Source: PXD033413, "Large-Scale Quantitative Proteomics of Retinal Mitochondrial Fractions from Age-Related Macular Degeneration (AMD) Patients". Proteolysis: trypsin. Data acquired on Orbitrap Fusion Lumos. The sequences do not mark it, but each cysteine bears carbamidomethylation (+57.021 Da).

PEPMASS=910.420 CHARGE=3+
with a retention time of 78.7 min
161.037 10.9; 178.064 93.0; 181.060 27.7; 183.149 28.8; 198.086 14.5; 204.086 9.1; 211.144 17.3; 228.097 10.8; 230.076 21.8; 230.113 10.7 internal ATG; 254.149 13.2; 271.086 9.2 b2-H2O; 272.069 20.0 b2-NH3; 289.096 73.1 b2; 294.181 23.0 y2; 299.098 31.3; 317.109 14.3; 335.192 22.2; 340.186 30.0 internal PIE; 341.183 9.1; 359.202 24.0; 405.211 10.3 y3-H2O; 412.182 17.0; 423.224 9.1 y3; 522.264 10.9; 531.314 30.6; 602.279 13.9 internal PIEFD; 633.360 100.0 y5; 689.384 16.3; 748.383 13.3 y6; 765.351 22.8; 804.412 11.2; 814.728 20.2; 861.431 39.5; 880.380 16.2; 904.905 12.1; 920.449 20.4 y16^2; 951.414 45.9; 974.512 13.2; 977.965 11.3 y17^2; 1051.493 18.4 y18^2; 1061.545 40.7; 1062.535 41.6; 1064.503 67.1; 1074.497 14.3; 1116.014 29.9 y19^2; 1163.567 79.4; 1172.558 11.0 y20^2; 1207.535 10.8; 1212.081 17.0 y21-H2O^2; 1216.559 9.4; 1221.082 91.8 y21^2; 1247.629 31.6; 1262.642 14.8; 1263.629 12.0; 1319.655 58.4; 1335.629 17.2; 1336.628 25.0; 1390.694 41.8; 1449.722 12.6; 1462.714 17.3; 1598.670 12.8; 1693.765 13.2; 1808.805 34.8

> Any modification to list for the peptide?
No, none to report.

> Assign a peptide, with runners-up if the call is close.
CQPIEFDATGNRDYAKDDPLEFK
Confidence: almost certain

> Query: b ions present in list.
b2.

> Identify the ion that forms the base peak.
The peak at m/z 633.360 is assigned to y5, which represents the last 5 residues (PLEFK), charge 1+.

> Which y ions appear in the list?
y2, y3, y5, y6, y16, y17, y18, y19, y20 and y21.